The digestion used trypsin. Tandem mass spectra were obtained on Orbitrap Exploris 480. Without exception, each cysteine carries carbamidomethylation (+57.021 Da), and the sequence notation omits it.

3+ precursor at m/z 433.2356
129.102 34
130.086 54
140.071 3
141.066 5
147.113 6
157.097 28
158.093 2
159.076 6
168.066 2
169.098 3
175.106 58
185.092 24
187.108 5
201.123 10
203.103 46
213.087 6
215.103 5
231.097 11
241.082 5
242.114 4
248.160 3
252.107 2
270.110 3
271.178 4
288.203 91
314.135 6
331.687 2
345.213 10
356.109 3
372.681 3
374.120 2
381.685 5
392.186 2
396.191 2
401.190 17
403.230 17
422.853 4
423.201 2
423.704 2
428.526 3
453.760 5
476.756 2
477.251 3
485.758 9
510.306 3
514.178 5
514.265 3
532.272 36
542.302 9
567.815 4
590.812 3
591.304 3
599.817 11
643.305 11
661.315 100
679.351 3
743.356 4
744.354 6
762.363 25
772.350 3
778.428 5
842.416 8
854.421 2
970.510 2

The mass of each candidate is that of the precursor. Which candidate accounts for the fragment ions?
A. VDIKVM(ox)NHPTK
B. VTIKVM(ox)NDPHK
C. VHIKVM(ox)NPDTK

Result: A, VDIKVM(ox)NHPTK.

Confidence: 99%
Ion assignments: y1-H2O (129.102); y1-NH3 (130.086); y1 (147.113); a2 (187.108); b2 (215.103); y2 (248.160); y3 (345.213); y8-CH4SO++ (453.760); y8-H2O++ (476.756); b8++ (477.251); y8++ (485.758); y9-CH4SO++ (510.306); y9++ (542.302); y10-CH4SO++ (567.815); y10-H2O++ (590.812); y10-NH3++ (591.304); y10++ (599.817); y6-CH4SO (679.351); y6 (743.356); y7 (842.416); y8 (970.510)
Probably co-isolated: TTEEDLR, charge 2, m/z 432.21; its peaks: b2 (203.103); y2 (288.203); y3 (403.230); y4 (532.272); y5 (661.315); y6 (762.363)